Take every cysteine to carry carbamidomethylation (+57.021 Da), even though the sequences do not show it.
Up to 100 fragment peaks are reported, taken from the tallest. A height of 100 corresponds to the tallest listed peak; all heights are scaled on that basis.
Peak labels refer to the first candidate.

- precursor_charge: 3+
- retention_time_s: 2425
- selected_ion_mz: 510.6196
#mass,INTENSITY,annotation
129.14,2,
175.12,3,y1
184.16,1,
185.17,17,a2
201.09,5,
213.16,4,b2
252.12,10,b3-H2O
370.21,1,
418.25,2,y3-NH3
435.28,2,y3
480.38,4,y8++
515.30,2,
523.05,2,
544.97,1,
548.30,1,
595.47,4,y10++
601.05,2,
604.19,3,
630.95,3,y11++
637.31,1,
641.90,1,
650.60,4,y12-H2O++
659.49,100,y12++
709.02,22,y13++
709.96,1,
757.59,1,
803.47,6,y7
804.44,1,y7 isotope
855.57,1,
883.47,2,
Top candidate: IVGATERPASIPYR, 99%
Modifications: none
Chemical formula: C68H112N20O20
Theoretical neutral mass: 1528.8362 Da
Explained intensity: 87%
Cleavages seen: 8 of 13
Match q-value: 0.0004
Source protein: Polysaccharide export protein (N4G62_10990, A0ABU5LRJ3)
Position in protein: 128-141
Order not fixed by the main ion series: T5-E6, P8-I11, P12-Y13

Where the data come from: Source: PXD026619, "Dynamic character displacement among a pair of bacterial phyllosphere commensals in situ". The study's record names Rhizobium sp. Leaf68 and Sphingomonas sp. Leaf257. Digestion was done with trypsin. Fragmentation: HCD; instrument: Orbitrap Fusion. Expect fragment mass errors of up to 0.5 m/z.